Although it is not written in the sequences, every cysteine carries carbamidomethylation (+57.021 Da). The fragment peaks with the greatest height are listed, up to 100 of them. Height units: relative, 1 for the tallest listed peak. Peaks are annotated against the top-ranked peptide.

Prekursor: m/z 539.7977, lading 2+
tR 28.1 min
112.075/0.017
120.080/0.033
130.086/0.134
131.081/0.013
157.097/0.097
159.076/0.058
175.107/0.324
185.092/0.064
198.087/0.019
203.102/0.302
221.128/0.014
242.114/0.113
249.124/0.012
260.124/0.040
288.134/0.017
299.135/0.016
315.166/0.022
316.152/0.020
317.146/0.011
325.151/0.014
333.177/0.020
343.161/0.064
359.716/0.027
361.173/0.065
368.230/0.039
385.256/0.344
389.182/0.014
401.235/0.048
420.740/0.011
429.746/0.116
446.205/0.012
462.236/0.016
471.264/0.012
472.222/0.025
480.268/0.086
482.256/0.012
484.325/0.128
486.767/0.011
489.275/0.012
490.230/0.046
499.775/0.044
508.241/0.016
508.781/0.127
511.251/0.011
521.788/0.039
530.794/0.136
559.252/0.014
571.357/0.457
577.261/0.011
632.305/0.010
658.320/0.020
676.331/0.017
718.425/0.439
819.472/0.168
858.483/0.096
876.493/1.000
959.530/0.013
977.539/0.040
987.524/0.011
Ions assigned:
y3 385.256
y4 484.325
y5 571.357
y6 718.425
y6^2 359.716
y7 819.472
y8 876.493
y9 977.539
y9^2 489.275
b2 203.102
b3 260.124
b4 361.173
b5 508.241
y3-NH3 368.230
y7-H2O^2 401.235
y8-H2O 858.483
y8-H2O^2 429.746
y9-H2O 959.530
y9-H2O^2 480.268
b2-H2O 185.092
b3-H2O 242.114
b4-H2O 343.161
b5-H2O 490.230
b6-H2O 577.261
b7-H2O 676.331
a2 175.107
a4 333.177
p-H2O^2 530.794
internal TG-CO 131.081
internal TG 159.076
internal TF-CO 221.128
internal TF 249.124
imm F 120.080
Interpretation: TTGTFSVPIR
Assignment confidence: high
Molecular formula: C48H79N13O15 | Intensity explained: 85% | Backbone bonds with an ion: 7 of 9 | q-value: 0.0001 | Organism: Ferrimicrobium acidiphilum | Measured neutral mass: 1077.581 Da | Order taken from the database: P8-R10

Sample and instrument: Taxonomy: Ferrimicrobium acidiphilum DSM 19497. Recorded for this sample: run type: fraction series; strain: DSM 19497; material: cells; fraction: basic reverse phase fraction 09. Protease: trypsin. MS/MS on Orbitrap Fusion, fragmentation by HCD.